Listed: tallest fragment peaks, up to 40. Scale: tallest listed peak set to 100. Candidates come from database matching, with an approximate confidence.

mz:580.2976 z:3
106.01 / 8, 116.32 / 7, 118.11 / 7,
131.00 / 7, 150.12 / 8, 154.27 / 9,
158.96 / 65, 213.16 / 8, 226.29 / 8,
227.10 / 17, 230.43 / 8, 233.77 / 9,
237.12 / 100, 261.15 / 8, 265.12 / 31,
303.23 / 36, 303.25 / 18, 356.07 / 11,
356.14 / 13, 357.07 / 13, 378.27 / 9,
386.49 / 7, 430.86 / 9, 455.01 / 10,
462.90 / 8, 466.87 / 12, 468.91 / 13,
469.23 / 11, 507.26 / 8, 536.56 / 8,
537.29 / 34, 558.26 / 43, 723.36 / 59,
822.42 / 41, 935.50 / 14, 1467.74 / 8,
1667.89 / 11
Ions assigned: 537.29 (y5), 723.36 (y7 +GE), 822.42 (y8 +V), 935.50 (y9 +I), 265.12 (b2 +TY), 237.12 (a2), 213.16 (int(IV)), 227.10 (int(PE)), 356.14 (int(PEE)), 469.23 (int(PEEI))
Suggested sequence: TYAPEEIIVGEPHGAR 0.90
PTMs: none
Monoisotopic mass: 1737.8686 Da
Mass error: +1.4 ppm
Matched intensity: 47%
Observed mass: 1737.871 Da
Stretches of unproven order: T1-Y2, A3-I7, G10-E11, P12-R16

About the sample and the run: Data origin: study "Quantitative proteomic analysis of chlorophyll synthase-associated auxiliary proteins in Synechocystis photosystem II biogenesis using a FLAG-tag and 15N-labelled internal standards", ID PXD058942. Taxon: Synechocystis sp. PCC 6803. The protein sample was treated with trypsin for digestion. Instrument: Q Exactive HF.